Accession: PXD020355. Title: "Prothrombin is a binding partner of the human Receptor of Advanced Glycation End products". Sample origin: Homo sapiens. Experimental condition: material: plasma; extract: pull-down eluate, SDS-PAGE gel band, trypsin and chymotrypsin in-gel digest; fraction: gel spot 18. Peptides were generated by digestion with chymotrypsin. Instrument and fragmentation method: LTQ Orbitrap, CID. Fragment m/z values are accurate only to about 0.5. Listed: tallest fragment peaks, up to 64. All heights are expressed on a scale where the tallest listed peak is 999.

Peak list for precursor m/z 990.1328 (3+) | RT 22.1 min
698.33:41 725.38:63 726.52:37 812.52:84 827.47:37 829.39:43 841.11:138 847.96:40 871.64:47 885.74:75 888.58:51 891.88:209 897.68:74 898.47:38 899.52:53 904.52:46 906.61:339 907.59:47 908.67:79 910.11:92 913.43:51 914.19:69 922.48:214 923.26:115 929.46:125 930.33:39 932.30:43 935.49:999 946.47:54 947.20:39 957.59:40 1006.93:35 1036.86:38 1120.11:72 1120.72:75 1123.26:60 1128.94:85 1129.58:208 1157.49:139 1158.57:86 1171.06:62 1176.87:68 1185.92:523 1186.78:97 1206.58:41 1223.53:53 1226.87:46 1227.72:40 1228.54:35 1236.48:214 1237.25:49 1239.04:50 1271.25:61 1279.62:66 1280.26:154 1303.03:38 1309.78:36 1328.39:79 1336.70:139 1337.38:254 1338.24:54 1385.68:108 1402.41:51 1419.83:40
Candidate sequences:
#1 KAPILSDSSCKSAYPGQITSNM[Oxidation]FCAGYL 70%
#2 KAPILSDSSCKSAYP[Oxidation]GQITSNMFCAGYL 10%
#3 none of these 20%
Fragment assignments (top candidate):
* 1280.26 = y24^2
* 1336.70 = y25^2
* 812.52 = b8
* 725.38 = b7
* 1223.53 = y23^2
* 899.52 = b9